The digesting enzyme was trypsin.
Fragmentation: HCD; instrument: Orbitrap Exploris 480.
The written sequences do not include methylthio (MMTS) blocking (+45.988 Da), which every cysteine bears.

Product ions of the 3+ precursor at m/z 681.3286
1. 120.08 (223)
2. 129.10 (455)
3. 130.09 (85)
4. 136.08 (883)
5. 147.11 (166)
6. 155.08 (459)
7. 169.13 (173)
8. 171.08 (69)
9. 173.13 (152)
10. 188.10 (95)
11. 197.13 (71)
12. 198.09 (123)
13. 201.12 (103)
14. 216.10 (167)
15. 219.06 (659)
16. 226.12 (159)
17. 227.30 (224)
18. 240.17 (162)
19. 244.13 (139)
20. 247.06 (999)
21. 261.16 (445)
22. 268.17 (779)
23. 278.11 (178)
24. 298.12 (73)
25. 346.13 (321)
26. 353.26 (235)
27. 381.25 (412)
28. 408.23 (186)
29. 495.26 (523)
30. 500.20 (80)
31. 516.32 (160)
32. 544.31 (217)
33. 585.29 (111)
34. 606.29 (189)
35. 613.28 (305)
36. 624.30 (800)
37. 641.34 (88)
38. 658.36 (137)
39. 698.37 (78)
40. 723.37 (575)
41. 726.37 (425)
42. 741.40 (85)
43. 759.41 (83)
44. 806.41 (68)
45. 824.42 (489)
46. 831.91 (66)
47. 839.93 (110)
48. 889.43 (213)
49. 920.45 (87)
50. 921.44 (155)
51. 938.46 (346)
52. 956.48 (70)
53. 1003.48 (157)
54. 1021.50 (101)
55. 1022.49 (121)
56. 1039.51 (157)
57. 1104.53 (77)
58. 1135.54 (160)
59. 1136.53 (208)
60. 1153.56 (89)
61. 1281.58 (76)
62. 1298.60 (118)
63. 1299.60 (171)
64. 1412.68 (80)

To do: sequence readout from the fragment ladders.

The neutral mass is 2040.964 Da for the 3+ precursor at m/z 681.3286.

Starting from water plus a proton (19.018), the y series reads from the C-terminus:
y1 147.11: +128.09 = K
y2 261.16: +114.05 = N
y3 408.23: +147.07 = F
y4 495.26: +87.03 = S
y5 624.30: +129.04 = E
y6 723.37: +99.07 = V
y7 824.42: +101.05 = T
y8 938.46: +114.04 = N
y9 1039.51: +101.05 = T
y10 1153.56: +114.05 = N
End of the y ladder to MH+: 888.41 = an unresolved gap

b ions, from the N-terminus, starting at a proton (1.007):
b2 247.06: +246.05 = a gap that may be C(+45.99) + P, or D + M (this step gives no order)
b3 346.13: +99.07 = V
b5 500.20: +154.07 = a gap that may be G + P (this step gives no order)
b6 613.28: +113.08 = L/I
b7 726.37: +113.09 = L/I
b8 889.43: +163.06 = Y
b9 1003.48: +114.05 = N
b10 1104.53: +101.05 = T

Partial sequence: [gap 246.05]V[gap 154.07]LLYNTNTVESFNK. Leu and Ile weigh the same, so both are written L.

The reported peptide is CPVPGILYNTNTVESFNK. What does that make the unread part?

246.05 Da is C[+45.9877]P, whose residues add up to 246.050.
154.07 Da is PG, whose residues add up to 154.074.
The peptide's calculated mass is 2040.965 Da.

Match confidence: high
Explained peaks: b(2) = 247.06; Y immonium = 136.08; y(5) = 624.30; int. PGI = 268.17; a(2) = 219.06; y(6) = 723.37; y(4) = 495.26; y(7) = 824.42; int. PG = 155.08; y(1)-H2O = 129.10; y(2) = 261.16; b(7) = 726.37; int. PGIL = 381.25; y(8) = 938.46; b(3) = 346.13; b(6) = 613.28; F immonium = 120.08; int. PGILY = 544.31; b(8) = 889.43; y(10)-NH3 = 1136.53; y(5)-H2O = 606.29; y(3) = 408.23; int. YN = 278.11; int. PV-CO = 169.13; y(11)-NH3 = 1299.60; int. NT = 216.10; y(1) = 147.11; y(10)-H2O = 1135.54; y(9) = 1039.51; b(9) = 1003.48; y(8)-NH3 = 921.44; int. TV-CO = 173.13; y(2)-NH3 = 244.13; int. PGILYN = 658.36; int. NT-H2O = 198.09; y(9)-NH3 = 1022.49; y(11)-H2O = 1298.60; a(6) = 585.29; y(15)-H2O++ = 839.93; int. TV = 201.12; y(9)-H2O = 1021.50; int. NT-CO = 188.10; y(10) = 1153.56; y(8)-H2O = 920.45; y(1)-NH3 = 130.09; y(12)-NH3 = 1412.68; b(5) = 500.20; a(7) = 698.37; b(10) = 1104.53; int. PV = 197.13; y(7)-H2O = 806.41